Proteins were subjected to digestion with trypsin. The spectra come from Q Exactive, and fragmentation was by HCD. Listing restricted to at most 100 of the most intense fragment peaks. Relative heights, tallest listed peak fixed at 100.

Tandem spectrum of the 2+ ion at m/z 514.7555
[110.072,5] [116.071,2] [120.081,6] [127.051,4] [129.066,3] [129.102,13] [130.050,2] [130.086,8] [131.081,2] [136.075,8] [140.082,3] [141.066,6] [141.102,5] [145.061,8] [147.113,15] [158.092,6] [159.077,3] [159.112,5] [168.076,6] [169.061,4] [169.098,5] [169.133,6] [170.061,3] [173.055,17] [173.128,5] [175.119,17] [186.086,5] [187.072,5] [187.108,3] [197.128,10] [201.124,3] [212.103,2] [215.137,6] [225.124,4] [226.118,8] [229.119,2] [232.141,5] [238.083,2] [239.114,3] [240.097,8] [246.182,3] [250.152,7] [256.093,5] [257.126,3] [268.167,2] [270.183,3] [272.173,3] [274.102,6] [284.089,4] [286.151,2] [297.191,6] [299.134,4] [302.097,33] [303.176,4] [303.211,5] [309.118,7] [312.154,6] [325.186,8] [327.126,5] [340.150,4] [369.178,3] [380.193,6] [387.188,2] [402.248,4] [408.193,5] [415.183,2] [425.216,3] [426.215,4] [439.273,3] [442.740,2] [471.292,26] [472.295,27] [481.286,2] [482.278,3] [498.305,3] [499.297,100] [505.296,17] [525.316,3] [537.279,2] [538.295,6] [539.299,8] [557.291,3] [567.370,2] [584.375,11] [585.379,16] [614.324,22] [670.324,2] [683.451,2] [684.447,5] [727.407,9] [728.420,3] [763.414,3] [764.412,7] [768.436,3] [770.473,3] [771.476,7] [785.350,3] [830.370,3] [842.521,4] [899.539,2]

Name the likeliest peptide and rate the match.
DGEIDPVAGR
Match confidence: very strong
Next best: none

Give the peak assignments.
175.119 is y1 | 232.141 is y2 | 303.176 is y3 | 402.248 is y4 | 499.297 is y5 | 250.152 is y5++ | 614.324 is y6 | 727.407 is y7 | 173.055 is b2 | 302.097 is b3 | 415.183 is b4 | 158.092 is y1-NH3 | 286.151 is y3-NH3 | 284.089 is b3-H2O | 145.061 is a2 | 274.102 is a3 | 387.188 is a4 | 268.167 is int(PVA) | 312.154 is int(DPV) | 325.186 is int(PVAG)

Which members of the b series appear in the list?
b2, b3 and b4.

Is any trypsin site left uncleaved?
No site was missed.